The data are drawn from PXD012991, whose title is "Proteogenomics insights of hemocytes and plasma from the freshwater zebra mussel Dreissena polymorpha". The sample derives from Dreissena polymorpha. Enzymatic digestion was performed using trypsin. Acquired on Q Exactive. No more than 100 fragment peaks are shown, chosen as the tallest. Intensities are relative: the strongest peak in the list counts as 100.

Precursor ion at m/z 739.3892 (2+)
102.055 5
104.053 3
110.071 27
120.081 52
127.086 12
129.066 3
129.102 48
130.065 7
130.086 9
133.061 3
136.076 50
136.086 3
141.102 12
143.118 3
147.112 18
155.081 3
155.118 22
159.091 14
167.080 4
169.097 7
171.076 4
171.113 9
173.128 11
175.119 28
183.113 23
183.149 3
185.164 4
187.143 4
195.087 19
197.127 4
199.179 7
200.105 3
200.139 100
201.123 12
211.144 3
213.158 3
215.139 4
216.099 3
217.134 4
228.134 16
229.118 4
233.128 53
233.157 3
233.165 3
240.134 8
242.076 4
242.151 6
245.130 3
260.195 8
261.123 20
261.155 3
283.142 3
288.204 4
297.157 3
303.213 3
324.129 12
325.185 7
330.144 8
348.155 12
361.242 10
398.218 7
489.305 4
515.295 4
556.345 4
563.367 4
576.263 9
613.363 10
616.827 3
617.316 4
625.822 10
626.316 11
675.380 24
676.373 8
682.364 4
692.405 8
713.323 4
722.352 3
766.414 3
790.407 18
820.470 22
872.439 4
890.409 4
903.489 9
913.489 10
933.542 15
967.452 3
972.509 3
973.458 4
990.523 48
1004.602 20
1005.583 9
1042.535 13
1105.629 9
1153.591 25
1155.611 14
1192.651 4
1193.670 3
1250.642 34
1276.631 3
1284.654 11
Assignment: NLPYSLDWQTLK [near certain, 99%]
Mods: none; Calculated mass: 1476.7613 Da; Error: +1.7 ppm; Explained intensity: 42%; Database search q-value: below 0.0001; Protein match: RRM domain-containing protein (DPMN_109978, A0A9D4KC28); Position in protein: 406-417; Taxon: Dreissena polymorpha; Order taken from the database: none
Identified fragments:
129.102	y1-H2O+
130.086	y1-NH3+
136.076	Y immonium
147.112	y1+
159.091	W immonium
200.139	a2+
228.134	b2+
260.195	y2+
325.185	b3+
330.144	internal PYS-H2O
348.155	internal PYS
361.242	y3+
489.305	y4+
576.263	internal PYSLD
617.316	y10-NH3++
625.822	y10++
675.380	y5+
682.364	y11++
790.407	y6+
903.489	y7+
972.509	y8-H2O+
990.523	y8+
1153.591	y9+
1250.642	y10+